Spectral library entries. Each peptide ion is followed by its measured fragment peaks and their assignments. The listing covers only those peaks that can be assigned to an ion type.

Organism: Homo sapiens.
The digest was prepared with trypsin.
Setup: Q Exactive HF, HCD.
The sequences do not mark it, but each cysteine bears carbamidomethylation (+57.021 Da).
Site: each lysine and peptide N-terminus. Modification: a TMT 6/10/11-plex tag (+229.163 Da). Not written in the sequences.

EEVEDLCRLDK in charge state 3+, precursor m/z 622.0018
133.043 127 imm C(cam)
201.123 95 int. EV-28
229.118 61 int. EV
230.170 963 whole tag
245.076 67 int. ED
331.218 107 a1
359.212 213 b1
376.275 999 y1
460.260 110 a2
488.255 289 b2
491.302 279 y2
517.305 569 y6^2+
574.819 91 y7^2+
587.324 197 b3
604.386 297 y3
630.807 67 b8^2+
688.368 57 a4
716.366 190 b4
743.460 68 y4-17
744.863 156 b10^2+
831.392 864 b5
944.477 104 b6
Confidence: almost certain

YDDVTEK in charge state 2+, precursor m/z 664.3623
136.076 45 imm Y
230.170 999 whole tag
365.238 104 a1
376.275 282 y1
393.233 95 b1
487.308 29 y2-18
505.318 118 y2
508.260 257 b2
606.366 181 y3
623.287 742 b3
694.361 31 a4
705.433 183 y4
722.355 140 b4
795.411 24 a5
805.392 44 b5-18
820.461 122 y5
823.402 75 b5
924.448 42 a6
934.437 24 b6-18
935.487 87 y6
952.445 105 b6
Confidence: almost certain